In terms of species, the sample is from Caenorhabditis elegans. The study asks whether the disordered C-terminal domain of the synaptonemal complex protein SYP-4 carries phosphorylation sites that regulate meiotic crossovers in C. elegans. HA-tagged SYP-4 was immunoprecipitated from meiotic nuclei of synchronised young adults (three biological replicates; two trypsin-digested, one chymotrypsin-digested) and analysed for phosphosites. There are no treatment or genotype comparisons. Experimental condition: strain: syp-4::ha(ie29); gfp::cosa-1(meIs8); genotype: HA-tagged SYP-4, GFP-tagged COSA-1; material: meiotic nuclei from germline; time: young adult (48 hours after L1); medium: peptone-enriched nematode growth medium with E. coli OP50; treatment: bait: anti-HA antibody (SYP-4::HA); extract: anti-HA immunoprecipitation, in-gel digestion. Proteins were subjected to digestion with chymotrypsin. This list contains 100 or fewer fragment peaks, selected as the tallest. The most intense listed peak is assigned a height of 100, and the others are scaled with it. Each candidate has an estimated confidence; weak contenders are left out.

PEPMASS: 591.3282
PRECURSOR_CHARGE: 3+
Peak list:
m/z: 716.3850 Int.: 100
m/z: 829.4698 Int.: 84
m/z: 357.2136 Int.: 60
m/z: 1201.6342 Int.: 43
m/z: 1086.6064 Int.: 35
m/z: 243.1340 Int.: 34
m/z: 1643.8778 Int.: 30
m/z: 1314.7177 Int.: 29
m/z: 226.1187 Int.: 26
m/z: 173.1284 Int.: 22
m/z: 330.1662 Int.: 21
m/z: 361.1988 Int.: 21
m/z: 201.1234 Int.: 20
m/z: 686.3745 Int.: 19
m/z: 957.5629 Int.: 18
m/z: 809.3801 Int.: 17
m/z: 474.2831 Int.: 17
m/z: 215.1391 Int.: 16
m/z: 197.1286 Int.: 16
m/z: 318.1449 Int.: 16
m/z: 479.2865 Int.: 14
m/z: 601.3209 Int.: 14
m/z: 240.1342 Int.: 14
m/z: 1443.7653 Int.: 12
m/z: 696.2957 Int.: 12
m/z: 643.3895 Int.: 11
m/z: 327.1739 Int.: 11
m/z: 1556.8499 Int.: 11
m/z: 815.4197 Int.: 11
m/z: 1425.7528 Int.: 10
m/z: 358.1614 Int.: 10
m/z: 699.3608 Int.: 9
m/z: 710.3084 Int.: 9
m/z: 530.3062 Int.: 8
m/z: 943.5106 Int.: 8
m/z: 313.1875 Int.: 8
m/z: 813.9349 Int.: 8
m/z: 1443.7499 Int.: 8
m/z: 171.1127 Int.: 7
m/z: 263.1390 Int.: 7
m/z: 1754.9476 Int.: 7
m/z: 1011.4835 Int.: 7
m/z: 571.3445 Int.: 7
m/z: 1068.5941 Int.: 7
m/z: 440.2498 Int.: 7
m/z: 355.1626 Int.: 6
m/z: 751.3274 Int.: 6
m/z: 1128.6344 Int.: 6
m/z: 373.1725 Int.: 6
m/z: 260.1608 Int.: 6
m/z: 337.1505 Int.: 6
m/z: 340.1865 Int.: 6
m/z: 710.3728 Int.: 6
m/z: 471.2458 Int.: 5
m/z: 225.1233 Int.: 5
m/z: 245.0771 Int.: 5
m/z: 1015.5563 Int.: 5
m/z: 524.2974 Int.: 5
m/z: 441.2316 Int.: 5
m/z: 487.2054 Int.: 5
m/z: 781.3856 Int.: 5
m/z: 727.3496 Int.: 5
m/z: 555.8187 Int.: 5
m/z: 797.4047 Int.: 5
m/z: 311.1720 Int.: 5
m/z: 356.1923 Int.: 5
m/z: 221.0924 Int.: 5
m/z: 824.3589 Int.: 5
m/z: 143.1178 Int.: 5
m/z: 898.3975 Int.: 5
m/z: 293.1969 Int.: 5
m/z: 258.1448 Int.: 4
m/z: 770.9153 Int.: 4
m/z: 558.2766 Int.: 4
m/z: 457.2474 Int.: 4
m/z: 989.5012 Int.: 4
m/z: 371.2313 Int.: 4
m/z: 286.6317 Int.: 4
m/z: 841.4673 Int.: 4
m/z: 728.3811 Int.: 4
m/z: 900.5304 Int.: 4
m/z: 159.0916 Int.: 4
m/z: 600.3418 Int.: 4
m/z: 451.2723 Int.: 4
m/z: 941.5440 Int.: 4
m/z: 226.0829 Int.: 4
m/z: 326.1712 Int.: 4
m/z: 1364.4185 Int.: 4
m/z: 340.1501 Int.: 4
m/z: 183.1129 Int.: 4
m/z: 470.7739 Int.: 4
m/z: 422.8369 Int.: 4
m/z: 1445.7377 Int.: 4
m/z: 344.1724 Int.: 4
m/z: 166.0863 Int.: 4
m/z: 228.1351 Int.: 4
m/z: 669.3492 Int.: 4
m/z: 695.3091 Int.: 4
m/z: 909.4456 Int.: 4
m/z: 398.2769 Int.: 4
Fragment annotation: 159.0916 is Imm-W | 173.1284 is int SL-CO | 183.1129 is int SL-H2O | 201.1234 is int SL | 215.1391 is int LE-CO | 225.1233 is int LE-H2O | 228.1351 is int IN | 240.1342 is int EK-H2O | 243.1340 is int LE | 245.0771 is int DE | 258.1448 is int EK | 330.1662 is int SLE | 340.1501 is int EID-H2O | 344.1724 is y2-NH3 | 355.1626 is int DEK-H2O | 356.1923 is int INQ | 358.1614 is int EID | 361.1988 is y2 | 371.2313 is int EKI | 373.1725 is int DEK | 440.2498 is b4-H2O | 441.2316 is b4-NH3 | 470.7739 is y7-NH3++ | 471.2458 is int LEID | 474.2831 is y3 | 479.2865 is y7++ | 487.2054 is int EIDE | 571.3445 is b5 | 601.3209 is y9++ | 669.3492 is b6-NH3 | 686.3745 is b6 | 699.3608 is y5-NH3 | 716.3850 is y5 | 797.4047 is b7-H2O | 813.9349 is y13-NH3++ | 815.4197 is b7 | 829.4698 is y6 | 943.5106 is b8 | 957.5629 is y7 | 1068.5941 is y8-H2O | 1086.6064 is y8 | 1201.6342 is y9 | 1314.7177 is y10 | 1425.7528 is y11-H2O | 1443.7653 is y11 | 1556.8499 is y12 | 1643.8778 is y13
Sequence: KSLEIDEKINQIRW
Match probability: 0.99
Alternatives: none close
Mods: none | Bond coverage: 11 of 13 | Protein: Serine/threonine-protein phosphatase 2A regulatory subunit sur-6 (sur-6, G5EDR3) | Position in protein: 127-140 | Species: Caenorhabditis elegans | Stretches of unproven order: N10-Q11, R13-W14